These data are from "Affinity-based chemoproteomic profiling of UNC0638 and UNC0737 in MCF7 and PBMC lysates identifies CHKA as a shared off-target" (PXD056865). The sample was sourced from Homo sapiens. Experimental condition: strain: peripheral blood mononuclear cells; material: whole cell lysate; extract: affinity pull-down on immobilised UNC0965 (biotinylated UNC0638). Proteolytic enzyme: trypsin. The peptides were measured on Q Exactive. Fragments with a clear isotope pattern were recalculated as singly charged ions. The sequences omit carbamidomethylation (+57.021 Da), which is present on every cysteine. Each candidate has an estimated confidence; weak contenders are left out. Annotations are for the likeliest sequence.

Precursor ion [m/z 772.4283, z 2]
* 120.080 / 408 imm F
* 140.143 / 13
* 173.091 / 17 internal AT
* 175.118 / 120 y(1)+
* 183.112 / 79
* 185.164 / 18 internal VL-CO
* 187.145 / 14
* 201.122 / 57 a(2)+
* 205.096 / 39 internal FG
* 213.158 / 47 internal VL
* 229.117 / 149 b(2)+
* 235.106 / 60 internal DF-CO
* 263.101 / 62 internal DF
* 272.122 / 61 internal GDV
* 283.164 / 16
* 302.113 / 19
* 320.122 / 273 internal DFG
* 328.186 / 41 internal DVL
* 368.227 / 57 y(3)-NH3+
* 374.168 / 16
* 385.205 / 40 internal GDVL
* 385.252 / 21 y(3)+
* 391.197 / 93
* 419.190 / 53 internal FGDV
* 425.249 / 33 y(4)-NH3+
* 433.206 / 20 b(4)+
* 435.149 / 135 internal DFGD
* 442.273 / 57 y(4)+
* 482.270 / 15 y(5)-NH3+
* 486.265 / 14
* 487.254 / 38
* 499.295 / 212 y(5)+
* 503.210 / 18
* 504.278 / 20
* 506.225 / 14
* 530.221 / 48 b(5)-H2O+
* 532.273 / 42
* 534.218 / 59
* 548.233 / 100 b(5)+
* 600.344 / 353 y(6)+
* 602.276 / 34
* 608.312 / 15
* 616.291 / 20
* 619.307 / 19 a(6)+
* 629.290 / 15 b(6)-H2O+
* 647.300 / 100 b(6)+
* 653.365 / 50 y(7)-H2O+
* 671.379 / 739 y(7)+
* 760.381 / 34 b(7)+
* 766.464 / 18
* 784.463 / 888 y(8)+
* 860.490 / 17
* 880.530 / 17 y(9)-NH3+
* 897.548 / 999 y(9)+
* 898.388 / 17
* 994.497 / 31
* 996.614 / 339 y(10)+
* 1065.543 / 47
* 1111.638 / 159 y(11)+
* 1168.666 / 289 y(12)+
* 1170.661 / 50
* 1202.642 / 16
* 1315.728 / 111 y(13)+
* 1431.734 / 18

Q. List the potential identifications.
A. LDFGDVLLATGGPLR - 99%

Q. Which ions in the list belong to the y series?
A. y1, y3, y4, y5, y6, y7, y8, y9, y10, y11, y12 and y13.